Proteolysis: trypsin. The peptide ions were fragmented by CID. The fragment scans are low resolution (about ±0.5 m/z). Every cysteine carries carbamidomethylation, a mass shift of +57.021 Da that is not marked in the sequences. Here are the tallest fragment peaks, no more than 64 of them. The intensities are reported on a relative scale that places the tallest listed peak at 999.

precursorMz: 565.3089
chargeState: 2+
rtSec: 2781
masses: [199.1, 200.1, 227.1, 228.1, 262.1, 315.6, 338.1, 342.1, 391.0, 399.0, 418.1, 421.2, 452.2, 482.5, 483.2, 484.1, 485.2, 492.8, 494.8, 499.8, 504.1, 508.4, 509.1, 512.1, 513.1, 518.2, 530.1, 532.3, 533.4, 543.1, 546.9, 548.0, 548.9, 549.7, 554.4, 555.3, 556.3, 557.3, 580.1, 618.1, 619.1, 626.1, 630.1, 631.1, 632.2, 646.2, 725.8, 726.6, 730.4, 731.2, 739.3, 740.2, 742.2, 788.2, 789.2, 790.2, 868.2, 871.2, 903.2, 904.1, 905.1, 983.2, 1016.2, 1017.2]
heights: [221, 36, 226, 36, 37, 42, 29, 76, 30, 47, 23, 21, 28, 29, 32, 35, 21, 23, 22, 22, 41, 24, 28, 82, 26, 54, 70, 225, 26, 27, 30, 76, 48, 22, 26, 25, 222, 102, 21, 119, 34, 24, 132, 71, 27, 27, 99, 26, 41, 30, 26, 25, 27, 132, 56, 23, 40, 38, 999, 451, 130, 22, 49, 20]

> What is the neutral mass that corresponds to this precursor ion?
Mass (neutral) 1128.603 Da, computed as (m/z − 1.00728) × 2.

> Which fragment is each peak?
262.1 is y2, 391.0 is y3, 504.1 is y4, 903.2 is y8, 1016.2 is y9, 227.1 is b2, 626.1 is b6, 739.3 is b7, 868.2 is b8, 983.2 is b9, 199.1 is a2, 556.3 is p-H2O++, 904.1 is y8 isotope, 1017.2 is y9 isotope

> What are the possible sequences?
IINGLDLEDK
Reliability: 99%
Alternative assignments: nothing close